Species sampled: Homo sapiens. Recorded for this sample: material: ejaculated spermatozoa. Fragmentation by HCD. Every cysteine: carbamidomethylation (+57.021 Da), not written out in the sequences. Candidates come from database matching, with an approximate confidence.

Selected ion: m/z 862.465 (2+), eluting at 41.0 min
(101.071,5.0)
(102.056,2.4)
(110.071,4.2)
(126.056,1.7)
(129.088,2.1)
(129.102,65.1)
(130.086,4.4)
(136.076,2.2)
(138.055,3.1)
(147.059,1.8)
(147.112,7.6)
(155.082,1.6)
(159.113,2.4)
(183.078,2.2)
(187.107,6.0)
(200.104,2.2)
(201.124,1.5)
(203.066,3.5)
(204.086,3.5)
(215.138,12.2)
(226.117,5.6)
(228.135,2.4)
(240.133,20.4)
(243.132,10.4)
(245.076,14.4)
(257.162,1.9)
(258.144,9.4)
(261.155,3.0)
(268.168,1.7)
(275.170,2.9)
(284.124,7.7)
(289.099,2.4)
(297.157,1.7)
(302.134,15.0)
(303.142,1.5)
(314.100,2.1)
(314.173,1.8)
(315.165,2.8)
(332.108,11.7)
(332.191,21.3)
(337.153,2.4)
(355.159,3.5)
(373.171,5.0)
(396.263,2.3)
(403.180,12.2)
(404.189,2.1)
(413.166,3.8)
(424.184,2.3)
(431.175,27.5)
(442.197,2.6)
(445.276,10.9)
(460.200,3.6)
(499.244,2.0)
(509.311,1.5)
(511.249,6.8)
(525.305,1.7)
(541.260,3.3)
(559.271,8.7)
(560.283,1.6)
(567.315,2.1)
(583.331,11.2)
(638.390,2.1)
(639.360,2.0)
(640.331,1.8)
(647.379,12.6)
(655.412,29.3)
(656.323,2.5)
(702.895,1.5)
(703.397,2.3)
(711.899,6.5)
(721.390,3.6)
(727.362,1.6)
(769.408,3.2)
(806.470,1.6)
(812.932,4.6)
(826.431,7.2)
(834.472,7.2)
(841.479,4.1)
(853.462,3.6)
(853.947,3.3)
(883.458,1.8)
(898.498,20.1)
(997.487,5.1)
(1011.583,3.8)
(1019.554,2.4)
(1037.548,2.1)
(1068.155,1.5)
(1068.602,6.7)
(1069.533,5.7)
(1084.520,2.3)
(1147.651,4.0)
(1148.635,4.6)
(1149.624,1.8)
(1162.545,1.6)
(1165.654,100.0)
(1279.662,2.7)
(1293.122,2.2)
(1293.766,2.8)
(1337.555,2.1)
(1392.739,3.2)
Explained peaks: 147.112 y1; 275.170 y2; 332.191 y3; 445.276 y4; 655.412 y6; 841.479 y8; 898.498 y9; 1011.583 y10; 1068.602 y11; 1165.654 y12; 583.331 y12++; 647.379 y13++; 711.899 y14++; 769.408 y15++; 812.932 y16++; 187.107 b2; 302.134 b3; 431.175 b4; 559.271 b5; 656.323 b6; 826.431 b8; 883.458 b9; 1279.662 b13; 640.331 b13++; 1392.739 b14; 129.102 y1-H2O; 130.086 y1-NH3; 257.162 y2-H2O; 258.144 y2-NH3; 315.165 y3-NH3; 638.390 y6-NH3; 1147.651 y12-H2O; 1148.635 y12-NH3; 702.895 y14-H2O++; 284.124 b3-H2O; 413.166 b4-H2O; 541.260 b5-H2O; 159.113 a2; 403.180 a4; 853.462 parent-H2O++; 853.947 parent-NH3++; 155.082 int. PG; 203.066 int. SD; 228.135 int. GIG; 245.076 int. DE; 314.100 int. SDE-H2O; 332.108 int. SDE; 355.159 int. DEK-H2O; 373.171 int. DEK; 396.263 int. KPGI; 460.200 int. SDEK; 511.249 int. PGIGGE; 101.071 imm(Q); 102.056 imm(E); 703.397 y14-H2O++ isotope
Assignment: VSDEKPGIGGEPLLGQK 99%
Mods: none | Formula: C75H126N20O26 | Calculated monoisotopic mass: 1722.9152 Da | From protein: EF-hand domain-containing family member C2 (EFHC2, Q5JST6) | Location: 36-52 | Measured neutral mass: 1722.915 Da | Order not shown by the fragments: G10-E11, P12-L13